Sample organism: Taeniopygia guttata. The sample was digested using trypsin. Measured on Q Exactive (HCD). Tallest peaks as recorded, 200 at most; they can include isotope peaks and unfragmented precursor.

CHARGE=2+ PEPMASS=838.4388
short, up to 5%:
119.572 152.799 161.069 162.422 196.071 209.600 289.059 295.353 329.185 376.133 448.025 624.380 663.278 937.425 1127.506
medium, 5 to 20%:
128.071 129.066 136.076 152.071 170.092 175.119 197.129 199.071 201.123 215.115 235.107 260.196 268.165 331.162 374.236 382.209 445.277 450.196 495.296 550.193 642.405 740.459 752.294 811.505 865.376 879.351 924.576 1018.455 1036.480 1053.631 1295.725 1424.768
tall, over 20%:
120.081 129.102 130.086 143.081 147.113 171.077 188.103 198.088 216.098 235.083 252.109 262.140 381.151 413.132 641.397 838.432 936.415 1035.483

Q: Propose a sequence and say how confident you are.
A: {"NHENQEIAVPVANLK": "99%"}

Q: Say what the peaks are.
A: [(147.113, "y1"), (260.196, "y2"), (374.236, "y3"), (445.277, "y4"), (641.397, "y6"), (740.459, "y7"), (811.505, "y8"), (924.576, "y9"), (1053.631, "y10"), (1295.725, "y12"), (1424.768, "y13"), (252.109, "b2"), (381.151, "b3"), (752.294, "b6"), (865.376, "b7"), (936.415, "b8"), (1035.483, "b9"), (129.102, "y1-H2O"), (130.086, "y1-NH3"), (235.083, "b2-NH3"), (1018.455, "b9-NH3"), (197.129, "int VP"), (268.165, "int AVP"), (382.209, "int PVAN"), (642.405, "y6 13C"), (937.425, "b8 13C"), (1036.480, "b9 13C")]

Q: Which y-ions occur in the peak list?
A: y1, y2, y3, y4, y6, y7, y8, y9, y10, y12 and y13.

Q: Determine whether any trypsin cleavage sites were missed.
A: None present.

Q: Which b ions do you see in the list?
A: b2, b3, b6, b7, b8 and b9.